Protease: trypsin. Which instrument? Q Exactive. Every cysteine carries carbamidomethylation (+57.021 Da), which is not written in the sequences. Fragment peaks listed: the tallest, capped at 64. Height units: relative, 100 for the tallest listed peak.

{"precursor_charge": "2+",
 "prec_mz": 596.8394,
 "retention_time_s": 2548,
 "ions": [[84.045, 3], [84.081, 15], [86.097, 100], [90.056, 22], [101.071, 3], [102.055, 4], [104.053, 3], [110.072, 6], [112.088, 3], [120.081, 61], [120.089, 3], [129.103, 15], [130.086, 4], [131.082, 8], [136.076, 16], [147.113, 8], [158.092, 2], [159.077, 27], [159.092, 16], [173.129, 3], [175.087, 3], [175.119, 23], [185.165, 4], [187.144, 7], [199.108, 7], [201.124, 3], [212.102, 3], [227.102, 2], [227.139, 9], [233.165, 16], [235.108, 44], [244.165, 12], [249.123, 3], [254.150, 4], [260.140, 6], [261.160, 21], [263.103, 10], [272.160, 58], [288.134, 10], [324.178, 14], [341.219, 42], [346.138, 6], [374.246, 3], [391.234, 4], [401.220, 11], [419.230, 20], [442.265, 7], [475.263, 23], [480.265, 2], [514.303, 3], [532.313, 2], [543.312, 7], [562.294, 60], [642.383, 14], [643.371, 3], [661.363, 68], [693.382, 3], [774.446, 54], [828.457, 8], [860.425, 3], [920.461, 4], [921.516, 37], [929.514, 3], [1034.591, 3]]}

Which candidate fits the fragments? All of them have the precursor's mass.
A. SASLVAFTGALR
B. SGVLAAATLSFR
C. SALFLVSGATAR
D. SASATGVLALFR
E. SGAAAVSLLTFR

C.

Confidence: high
Matched peaks: 86.10 [immonium L/I], 661.36 [y(7)], 120.08 [immonium F], 562.29 [y(6)], 272.16 [b(3)], 774.45 [y(8)], 921.52 [y(9)], 159.08 [b(2)], 175.12 [y(1)], 475.26 [y(5)], 261.16 [internal-LF], 419.23 [b(4)], 233.17 [internal-LF-CO], 244.17 [a(3)], 401.22 [b(4)-H2O], 131.08 [a(2)], 828.46 [b(9)-H2O], 254.15 [b(3)-H2O], 391.23 [a(4)], 374.25 [internal-LFL], 929.51 [b(10)-H2O], 514.30 [b(5)-H2O], 1034.59 [y(10)], 112.09 [immonium R-NH3], 532.31 [b(5)], 158.09 [y(1)-NH3]